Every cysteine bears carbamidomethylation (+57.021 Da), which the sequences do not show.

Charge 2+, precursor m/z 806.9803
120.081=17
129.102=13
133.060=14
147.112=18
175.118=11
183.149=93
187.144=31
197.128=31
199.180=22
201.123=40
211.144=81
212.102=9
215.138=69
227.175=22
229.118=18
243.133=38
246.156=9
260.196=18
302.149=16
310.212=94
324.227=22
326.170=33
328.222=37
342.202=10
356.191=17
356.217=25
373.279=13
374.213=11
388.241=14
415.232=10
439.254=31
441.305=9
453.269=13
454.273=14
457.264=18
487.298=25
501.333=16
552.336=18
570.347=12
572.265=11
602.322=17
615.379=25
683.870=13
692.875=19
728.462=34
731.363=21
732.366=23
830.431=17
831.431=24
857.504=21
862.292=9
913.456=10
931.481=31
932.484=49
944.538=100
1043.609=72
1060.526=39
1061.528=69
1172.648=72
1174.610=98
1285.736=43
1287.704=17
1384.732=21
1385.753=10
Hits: {"LTILEVSELNQLLK": "99%"}
Molecular formula: C73H129N17O23 | Calculated monoisotopic mass: 1611.9447 Da | Intensity explained: 43% | Cleavages seen: 12 of 13 | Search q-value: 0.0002 | Observed mass: 1611.946 Da
Assigned peaks: [(944.538, "y8"), (310.212, "b3-H2O"), (1172.648, "y10"), (1043.609, "y9"), (215.138, "b2"), (1285.736, "y11"), (328.222, "b3"), (728.462, "y6"), (197.128, "b2-H2O"), (187.144, "a2"), (615.379, "y5"), (356.217, "int(ILE)"), (857.504, "y7"), (552.336, "b5-H2O"), (457.264, "int(TILE)"), (147.112, "y1"), (260.196, "y2"), (356.191, "int(LNQ)"), (501.333, "y4"), (373.279, "y3"), (129.102, "y1-H2O"), (570.347, "b5"), (342.202, "int(LEV)"), (441.305, "b4")]
Apparently also in the isolation window: DIPILETVEDIQAR [z=2] - y1 175.118, b2 229.118, y2 246.156, b3 326.170, y3 374.213, b4 439.254, y4 487.298, y5 602.322, y6 731.363, y7 830.431, y8 931.481, y9 1060.526

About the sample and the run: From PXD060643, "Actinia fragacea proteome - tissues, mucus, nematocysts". The sample is from Actinia fragacea. Experimental condition: extract: SDT buffer protein extract, trypsin digest. Digestion: trypsin. Spectra were acquired on Q Exactive HF.